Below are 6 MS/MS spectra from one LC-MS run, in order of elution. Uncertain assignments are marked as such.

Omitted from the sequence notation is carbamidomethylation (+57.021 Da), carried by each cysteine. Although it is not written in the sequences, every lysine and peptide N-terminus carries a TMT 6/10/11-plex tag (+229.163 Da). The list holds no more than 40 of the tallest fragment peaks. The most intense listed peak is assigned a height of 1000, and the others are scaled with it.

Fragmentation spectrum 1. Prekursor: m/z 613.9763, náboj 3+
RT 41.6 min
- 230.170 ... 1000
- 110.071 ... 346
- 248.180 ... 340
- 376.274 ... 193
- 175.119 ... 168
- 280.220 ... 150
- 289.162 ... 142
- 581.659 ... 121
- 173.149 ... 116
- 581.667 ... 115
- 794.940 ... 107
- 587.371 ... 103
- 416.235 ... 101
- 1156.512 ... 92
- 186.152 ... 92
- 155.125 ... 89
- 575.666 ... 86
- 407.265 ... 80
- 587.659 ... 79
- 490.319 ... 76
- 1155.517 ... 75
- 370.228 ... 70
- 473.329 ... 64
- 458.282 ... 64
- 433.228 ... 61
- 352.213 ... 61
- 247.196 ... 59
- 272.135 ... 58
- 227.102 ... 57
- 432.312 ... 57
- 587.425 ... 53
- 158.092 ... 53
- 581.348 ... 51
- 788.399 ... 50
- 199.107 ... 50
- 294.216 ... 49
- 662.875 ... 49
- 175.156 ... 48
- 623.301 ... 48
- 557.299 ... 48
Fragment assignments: 110.071 = immonium H, 158.092 = y1-17, 175.119 = y1, 230.170 = intact tag, 272.135 = y2-17, 289.162 = y2, 294.216 = b1^2+, 407.265 = b3^2+, 587.425 = b1, 662.875 = b8-98^2+, 1155.517 = y10-98, 1156.512 = y10-98 13C
Top candidate: KPEASHS(+79.97)FENR (50%) / KPEAS(+79.97)HSFENR (45%)
The site of the modification is ambiguous.
Taxon: Homo sapiens

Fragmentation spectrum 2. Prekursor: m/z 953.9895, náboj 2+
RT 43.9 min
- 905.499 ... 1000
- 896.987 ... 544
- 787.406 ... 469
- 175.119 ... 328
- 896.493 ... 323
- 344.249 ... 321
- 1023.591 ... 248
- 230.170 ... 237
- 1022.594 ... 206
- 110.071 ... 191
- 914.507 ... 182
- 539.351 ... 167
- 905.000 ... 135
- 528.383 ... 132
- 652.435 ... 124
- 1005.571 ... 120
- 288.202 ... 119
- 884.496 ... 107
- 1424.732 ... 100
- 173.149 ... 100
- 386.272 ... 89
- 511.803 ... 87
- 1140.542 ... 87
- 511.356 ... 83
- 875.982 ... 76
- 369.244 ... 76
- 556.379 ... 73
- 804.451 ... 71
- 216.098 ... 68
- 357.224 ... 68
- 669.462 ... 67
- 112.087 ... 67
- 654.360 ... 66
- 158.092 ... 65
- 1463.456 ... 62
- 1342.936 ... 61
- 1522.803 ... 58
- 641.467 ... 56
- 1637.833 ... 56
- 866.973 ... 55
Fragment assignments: 110.071 = immonium H, 112.087 = immonium R-17, 158.092 = y1-17, 175.119 = y1, 230.170 = intact tag, 288.202 = y2, 357.224 = y3-98, 386.272 = b1, 511.803 = b7^2+, 528.383 = a3, 539.351 = b3-17, 556.379 = b3, 641.467 = a4, 652.435 = b4-17, 669.462 = b4, 787.406 = y7-98, 905.000 = precursor-98^2+, 1005.571 = b7-17, 1022.594 = b7, 1023.591 = b7 13C, 1140.542 = y10-98
Top candidate: RGILHTDSQSQS(+79.97)LR (75%) / RGILHTDSQS(+79.97)QSLR (15%) / RGILHTDS(+79.97)QSQSLR (10%)
The site of the modification is ambiguous.
Taxon: Homo sapiens

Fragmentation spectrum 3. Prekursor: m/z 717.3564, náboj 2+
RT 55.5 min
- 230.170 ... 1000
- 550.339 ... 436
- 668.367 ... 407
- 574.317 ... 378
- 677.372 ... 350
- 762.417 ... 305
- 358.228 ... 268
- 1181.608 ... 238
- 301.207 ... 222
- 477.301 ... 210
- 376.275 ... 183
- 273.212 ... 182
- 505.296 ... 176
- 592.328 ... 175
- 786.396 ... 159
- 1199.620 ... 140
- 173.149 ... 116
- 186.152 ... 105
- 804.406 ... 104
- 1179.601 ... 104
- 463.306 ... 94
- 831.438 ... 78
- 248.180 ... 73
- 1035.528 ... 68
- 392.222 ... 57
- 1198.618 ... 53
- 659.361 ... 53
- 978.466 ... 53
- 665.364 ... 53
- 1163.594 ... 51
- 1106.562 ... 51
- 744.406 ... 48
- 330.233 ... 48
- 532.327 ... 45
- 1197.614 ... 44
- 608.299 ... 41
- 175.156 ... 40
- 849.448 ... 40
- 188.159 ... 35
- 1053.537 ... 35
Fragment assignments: 230.170 = intact tag, 273.212 = a1, 301.207 = b1, 330.233 = a2, 358.228 = b2, 376.275 = y1, 463.306 = y2, 477.301 = a3, 505.296 = b3, 532.327 = y3-18, 550.339 = y3, 574.317 = b4-98, 665.364 = y4, 668.367 = precursor-98^2+, 744.406 = y5-18, 762.417 = y5, 786.396 = b6-98, 831.438 = y6-98, 1035.528 = y8-98
Top candidate: AGFS(+79.97)PDSSK (99%)
Calculated monoisotopic mass: 1432.7005 Da | Explained intensity: 69% | Cleavages seen: 8 of 8 | Taxon: Homo sapiens

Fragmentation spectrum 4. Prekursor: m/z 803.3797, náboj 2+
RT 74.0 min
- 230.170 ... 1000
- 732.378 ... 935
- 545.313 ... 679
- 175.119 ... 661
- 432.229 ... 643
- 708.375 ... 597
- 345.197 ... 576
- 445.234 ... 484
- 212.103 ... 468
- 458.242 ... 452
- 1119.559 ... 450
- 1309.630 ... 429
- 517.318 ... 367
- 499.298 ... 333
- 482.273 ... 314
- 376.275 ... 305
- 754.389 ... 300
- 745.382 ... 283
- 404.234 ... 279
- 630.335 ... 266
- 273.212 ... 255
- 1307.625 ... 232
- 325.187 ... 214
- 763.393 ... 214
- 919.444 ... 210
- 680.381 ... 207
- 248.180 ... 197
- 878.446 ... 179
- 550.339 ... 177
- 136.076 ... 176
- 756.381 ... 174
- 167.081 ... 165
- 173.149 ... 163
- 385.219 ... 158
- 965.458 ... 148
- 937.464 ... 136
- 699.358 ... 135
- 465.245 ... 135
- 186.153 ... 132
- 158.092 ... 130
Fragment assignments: 136.076 = immonium Y, 158.092 = y1-17, 175.119 = y1, 212.103 = internal-PN, 230.170 = intact tag, 325.187 = internal-PNL, 345.197 = b1, 385.219 = y3-17, 404.234 = a2, 432.229 = b2, 482.273 = y4-17, 499.298 = y4, 517.318 = a3, 545.313 = b3, 630.335 = y5, 680.381 = a4, 699.358 = y6-98, 708.375 = b4, 754.389 = precursor-98^2+, 878.446 = b6-98
Top candidate: DSLYTS(+79.97)MPNLR (95%)
Calculated monoisotopic mass: 1604.7472 Da | Explained intensity: 58% | Cleavages seen: 7 of 10 | Taxon: Homo sapiens

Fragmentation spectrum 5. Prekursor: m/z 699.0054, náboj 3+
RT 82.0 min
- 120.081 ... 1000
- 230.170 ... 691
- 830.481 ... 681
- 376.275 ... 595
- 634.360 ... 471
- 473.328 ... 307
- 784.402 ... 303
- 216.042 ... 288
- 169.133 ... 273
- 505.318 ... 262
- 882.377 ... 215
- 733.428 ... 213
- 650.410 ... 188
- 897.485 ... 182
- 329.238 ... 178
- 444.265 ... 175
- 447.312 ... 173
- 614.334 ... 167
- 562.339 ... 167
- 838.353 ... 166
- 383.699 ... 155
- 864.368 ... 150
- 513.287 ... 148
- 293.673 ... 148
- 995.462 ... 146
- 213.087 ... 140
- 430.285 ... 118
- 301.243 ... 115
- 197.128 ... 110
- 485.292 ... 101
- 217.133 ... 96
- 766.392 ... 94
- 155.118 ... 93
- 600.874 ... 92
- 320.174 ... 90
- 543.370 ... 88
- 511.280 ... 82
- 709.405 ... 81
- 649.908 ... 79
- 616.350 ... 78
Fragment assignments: 120.081 = immonium F, 216.042 = immonium Y(ph), 230.170 = intact tag, 301.243 = a1, 329.238 = b1, 376.275 = y1, 430.285 = b2, 447.312 = y2, 543.370 = b3, 562.339 = y3, 709.405 = y4
Top candidate: VTIADDY(+79.97)SDPFDAK (60%) / VTIADDYS(+79.97)DPFDAK (35%)
The site of the modification is ambiguous.
Taxon: Homo sapiens

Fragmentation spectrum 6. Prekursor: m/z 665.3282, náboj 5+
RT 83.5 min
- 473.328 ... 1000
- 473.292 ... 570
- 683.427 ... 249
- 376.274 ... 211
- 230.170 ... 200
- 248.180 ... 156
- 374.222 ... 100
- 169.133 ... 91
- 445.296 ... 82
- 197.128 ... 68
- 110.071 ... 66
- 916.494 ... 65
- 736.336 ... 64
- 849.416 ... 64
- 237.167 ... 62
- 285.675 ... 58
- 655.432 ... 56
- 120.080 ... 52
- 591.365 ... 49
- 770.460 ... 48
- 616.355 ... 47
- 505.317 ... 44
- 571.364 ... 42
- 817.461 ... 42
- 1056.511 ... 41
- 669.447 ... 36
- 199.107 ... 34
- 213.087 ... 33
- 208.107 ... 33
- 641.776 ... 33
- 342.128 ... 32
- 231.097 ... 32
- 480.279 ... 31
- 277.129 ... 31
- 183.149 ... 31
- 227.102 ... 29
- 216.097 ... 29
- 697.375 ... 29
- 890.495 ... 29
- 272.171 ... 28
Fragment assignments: 110.071 = immonium H, 120.080 = immonium F, 169.133 = internal-VP-28, 197.128 = internal-VP, 213.087 = internal-PD, 216.097 = internal-TN, 230.170 = intact tag, 231.097 = internal-ET, 237.167 = y2^2+, 342.128 = internal-PDE, 374.222 = b2, 376.274 = y1, 445.296 = a3, 473.292 = b3, 473.328 = y2, 655.432 = a5, 669.447 = y4, 683.427 = b5, 770.460 = b6
Top candidate: GSVPLSS(+79.97)S(+79.97)PPATHFPDETEITNPVPK (25%) / GSVPLSSS(+79.97)PPATHFPDETEIT(+79.97)NPVPK (20%) / GSVPLSSS(+79.97)PPATHFPDET(+79.97)EITNPVPK (15%) / GSVPLSSS(+79.97)PPAT(+79.97)HFPDETEITNPVPK (10%)
The site of the modification is ambiguous.

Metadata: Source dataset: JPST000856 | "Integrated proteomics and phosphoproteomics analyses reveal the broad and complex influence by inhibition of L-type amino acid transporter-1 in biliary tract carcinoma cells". Material from Homo sapiens was analysed. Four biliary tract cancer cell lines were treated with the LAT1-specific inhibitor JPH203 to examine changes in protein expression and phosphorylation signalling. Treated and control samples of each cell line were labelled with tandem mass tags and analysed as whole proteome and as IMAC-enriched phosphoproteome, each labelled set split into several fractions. The sample: strain: HuCCT1; material: biliary tract cancer cells; extract: IMAC phosphopeptide enrichment. The peptides come from proteins digested with trypsin. Tandem mass spectra were obtained on Q Exactive.